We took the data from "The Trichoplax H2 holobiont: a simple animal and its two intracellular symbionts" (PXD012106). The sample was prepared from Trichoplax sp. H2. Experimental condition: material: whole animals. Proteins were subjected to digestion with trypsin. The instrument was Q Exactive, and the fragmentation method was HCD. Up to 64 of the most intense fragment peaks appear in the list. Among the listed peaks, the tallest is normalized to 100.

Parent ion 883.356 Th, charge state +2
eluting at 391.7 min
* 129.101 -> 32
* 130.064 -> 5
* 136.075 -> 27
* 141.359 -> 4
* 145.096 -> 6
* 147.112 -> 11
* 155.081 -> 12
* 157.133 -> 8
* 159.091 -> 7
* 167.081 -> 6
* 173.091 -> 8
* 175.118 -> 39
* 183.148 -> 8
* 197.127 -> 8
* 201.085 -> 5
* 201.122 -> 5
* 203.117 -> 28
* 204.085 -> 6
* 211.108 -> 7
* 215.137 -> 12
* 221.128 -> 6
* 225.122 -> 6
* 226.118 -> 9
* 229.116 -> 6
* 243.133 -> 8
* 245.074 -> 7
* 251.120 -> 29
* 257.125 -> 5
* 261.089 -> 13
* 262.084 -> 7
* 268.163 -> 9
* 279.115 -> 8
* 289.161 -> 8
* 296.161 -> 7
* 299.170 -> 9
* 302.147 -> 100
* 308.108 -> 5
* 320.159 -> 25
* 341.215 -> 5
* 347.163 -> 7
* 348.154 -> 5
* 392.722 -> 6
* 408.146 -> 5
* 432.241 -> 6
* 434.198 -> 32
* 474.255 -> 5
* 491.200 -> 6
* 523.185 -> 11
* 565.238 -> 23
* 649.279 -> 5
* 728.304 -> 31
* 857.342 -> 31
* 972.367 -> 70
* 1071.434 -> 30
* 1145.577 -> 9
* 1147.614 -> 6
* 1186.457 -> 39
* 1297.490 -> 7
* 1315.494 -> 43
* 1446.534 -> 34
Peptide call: ATFMEDVDEYMSGDR - 99%
Modifications: none
Backbone bonds with an ion: 12 of 14
From protein: Prefoldin subunit 3 (TRIADDRAFT_25500, B3RXM5)
Residues: 23-37
Fragment assignments:
Imm-Y 136.075
a2 145.096
b2-18 155.081
b2 173.091
y1 175.118
int ED 245.074
int FM-28 251.120
int ME 261.089
int FM 279.115
b3-18 302.147
b3 320.159
y3 347.163
y4 434.198
int FMED 523.185
y5 565.238
y6 728.304
y7 857.342
y8 972.367
y9 1071.434
y10 1186.457
y11-18 1297.490
y11 1315.494
y12 1446.534